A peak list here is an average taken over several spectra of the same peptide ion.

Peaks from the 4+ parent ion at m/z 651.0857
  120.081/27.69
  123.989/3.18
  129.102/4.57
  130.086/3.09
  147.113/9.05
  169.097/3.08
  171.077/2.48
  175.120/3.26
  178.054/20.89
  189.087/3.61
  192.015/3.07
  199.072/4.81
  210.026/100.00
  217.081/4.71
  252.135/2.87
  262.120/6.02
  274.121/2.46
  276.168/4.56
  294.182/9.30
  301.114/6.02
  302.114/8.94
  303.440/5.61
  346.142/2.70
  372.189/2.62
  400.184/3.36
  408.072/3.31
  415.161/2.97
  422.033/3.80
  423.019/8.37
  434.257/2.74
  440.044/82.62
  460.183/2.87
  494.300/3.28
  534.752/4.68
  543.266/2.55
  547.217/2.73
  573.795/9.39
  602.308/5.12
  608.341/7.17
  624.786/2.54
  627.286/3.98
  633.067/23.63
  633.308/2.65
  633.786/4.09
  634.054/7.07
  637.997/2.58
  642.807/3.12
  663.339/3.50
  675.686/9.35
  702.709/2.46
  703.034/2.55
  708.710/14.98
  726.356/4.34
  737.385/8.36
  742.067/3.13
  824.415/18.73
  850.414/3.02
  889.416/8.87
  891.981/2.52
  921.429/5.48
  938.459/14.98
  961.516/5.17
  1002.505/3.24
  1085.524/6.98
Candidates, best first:
#1 GLPIYGKGDQIRDWLYVEDHAR - 0.60
Peak annotations:
- y(1), 175.120
- y(5), 627.286
- y(6), 726.356
- y(7), 889.416
- y(8), 1002.505

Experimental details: Organism: Escherichia coli. Tandem mass spectra were obtained by HCD.